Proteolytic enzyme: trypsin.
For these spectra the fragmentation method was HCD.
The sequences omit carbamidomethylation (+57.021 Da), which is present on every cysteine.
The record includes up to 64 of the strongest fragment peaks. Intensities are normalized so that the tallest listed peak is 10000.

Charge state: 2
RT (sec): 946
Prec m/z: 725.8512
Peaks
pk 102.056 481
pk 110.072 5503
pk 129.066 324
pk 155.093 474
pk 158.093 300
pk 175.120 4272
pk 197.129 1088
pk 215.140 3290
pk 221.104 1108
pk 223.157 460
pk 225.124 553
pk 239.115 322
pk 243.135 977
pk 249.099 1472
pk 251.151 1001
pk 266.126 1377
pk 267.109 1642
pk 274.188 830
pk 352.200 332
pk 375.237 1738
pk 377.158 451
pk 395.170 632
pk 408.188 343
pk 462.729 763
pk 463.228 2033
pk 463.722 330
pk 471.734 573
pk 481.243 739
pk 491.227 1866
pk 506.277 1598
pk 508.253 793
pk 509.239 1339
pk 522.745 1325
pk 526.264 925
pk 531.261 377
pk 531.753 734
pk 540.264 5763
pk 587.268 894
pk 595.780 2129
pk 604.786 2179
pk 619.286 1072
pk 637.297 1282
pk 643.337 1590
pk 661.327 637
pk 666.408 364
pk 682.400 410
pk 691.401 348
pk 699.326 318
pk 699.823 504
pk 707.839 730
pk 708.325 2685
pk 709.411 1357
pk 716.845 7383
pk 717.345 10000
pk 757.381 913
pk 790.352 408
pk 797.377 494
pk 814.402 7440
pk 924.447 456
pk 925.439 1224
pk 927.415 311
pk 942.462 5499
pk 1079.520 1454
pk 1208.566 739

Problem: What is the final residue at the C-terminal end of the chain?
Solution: Arginine [R].

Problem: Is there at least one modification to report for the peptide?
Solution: No modification to report.

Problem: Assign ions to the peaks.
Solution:
precursor-H2O^2 isotope: 717.345
y7: 814.402
precursor-H2O^2: 716.845
y9^2: 540.264
immonium H: 110.072
y8: 942.462
y1: 175.120
a2: 215.140
y10^2: 604.786
y10-H2O^2: 595.780
b4-H2O: 491.227
y3: 375.237
internal EH: 267.109
y4: 506.277
y5: 643.337
internal EH-H2O: 249.099
y9: 1079.520
internal HQ: 266.126
b4: 509.239
b5: 637.297
y8-NH3: 925.439
b5-H2O: 619.286
b2: 243.135
y6: 757.381
y2: 274.188
internal IEHQ: 508.253
y8-H2O^2: 462.729
a4: 481.243
y10: 1208.566
y9-NH3^2: 531.753
y11^2: 661.327
internal EHQ: 395.170
y8^2: 471.734
b2-H2O: 225.124
y7-NH3: 797.377
a1: 102.056
y8-H2O: 924.447
internal EHQ-H2O: 377.158
b7-H2O: 790.352
y9-H2O^2: 531.261
internal EH-CO: 239.115
b8-H2O: 927.415
y1-NH3: 158.093

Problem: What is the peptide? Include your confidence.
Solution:
* EIEHQGNHMTVR	very strong, 99%

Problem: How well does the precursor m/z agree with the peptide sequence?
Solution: The m/z should be 725.8464 in theory, so the error is +6.6 ppm.

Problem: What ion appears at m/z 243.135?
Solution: Peak at m/z 243.135, assigned b2: the first 2 residues (EI), charge 1+.